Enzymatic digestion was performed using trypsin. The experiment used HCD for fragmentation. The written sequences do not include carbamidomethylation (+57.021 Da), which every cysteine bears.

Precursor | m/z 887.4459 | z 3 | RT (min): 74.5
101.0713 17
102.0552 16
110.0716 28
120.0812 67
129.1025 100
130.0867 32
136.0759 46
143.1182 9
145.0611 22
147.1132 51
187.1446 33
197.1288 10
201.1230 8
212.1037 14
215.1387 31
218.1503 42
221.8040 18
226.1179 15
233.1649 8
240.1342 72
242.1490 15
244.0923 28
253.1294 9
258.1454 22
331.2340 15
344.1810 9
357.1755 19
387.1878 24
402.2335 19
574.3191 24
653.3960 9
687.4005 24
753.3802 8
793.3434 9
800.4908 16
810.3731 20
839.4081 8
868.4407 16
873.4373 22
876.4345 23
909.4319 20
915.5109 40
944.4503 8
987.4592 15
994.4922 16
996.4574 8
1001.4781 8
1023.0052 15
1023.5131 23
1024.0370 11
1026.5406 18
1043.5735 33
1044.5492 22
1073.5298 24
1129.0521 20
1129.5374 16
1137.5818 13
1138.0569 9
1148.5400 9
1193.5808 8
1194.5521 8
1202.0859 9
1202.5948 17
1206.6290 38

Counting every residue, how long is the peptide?
Number of residues: 23.

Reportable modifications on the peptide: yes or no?
Modified: yes (carbamylation on the N-terminus).

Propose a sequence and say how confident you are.
(+43.01)-TLEQTGHVSSENKYQDILNEIAK
Confidence in the match: 99%

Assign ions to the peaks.
Imm-Q	101.0713
Imm-E	102.0552
Imm-H	110.0716
y1-18	129.1025
y1-17	130.0867
Imm-Y	136.0759
b1	145.0611
y1	147.1132
y2-17	201.1230
y2	218.1503
b2-18	240.1342
int(EN)	244.0923
b2	258.1454
y3	331.2340
int(QDI)	357.1755
b3	387.1878
y5	574.3191
y6	687.4005
b7-17	793.3434
y7	800.4908
b7	810.3731
y15^2	876.4345
b8	909.4319
y8	915.5109
b17^2	987.4592
y17^2	994.4922
b9	996.4574
y18^2	1023.0052
y18^2 13C	1023.5131
y9-17	1026.5406
y9	1043.5735
y19^2	1073.5298
y20-17^2	1129.0521
y20^2	1137.5818
y21-17^2	1193.5808
b11-18	1194.5521
y21^2	1202.0859
y21^2 13C	1202.5948
y10	1206.6290

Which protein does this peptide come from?
Ras GTPase-activating-like protein IQGAP2 (IQGAP2, Q13576), residues 1380 to 1402.

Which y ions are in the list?
y1, y2, y3, y5, y6, y7, y8, y9, y10, y15, y17, y18, y19, y20 and y21.

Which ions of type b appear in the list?
b1, b2, b3, b7, b8, b9 and b17.